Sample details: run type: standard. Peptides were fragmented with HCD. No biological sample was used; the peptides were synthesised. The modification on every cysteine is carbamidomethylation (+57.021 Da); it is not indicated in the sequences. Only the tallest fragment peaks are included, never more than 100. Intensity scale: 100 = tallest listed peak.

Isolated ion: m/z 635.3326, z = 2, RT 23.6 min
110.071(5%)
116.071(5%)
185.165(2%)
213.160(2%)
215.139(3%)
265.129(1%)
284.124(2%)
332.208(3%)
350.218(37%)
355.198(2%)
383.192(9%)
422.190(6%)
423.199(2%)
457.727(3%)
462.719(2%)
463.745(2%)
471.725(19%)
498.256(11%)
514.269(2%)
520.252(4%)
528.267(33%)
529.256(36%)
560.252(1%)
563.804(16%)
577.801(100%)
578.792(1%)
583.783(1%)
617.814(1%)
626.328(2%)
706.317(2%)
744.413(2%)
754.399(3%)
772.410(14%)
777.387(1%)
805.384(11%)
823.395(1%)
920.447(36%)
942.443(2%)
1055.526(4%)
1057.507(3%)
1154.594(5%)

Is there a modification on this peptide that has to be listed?
No.

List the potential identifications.
LVHPSTHPGEVP
Reliability: secure, 99%

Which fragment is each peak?
110.07 → H immonium
116.07 → y1
185.17 → a2
213.16 → b2
215.14 → y2
284.12 → internal PGE
332.21 → b3-H2O
350.22 → b3
383.19 → y4-H2O
423.20 → internal HPST
463.75 → b9 2+
498.26 → y5
520.25 → y10-H2O 2+
528.27 → b10 2+
529.26 → y10 2+
577.80 → b11 2+
578.79 → y11 2+
626.33 → precursor-H2O 2+
744.41 → a7
754.40 → b7-H2O
772.41 → b7
805.38 → y8-H2O
823.40 → y8
920.45 → y9
1055.53 → b10
1057.51 → y10
1154.59 → b11

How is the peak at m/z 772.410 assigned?
The peak at m/z 772.410 is b7: the first 7 residues (LVHPSTH), charge 1+.

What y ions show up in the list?
y1, y2, y5, y8, y9, y10 and y11.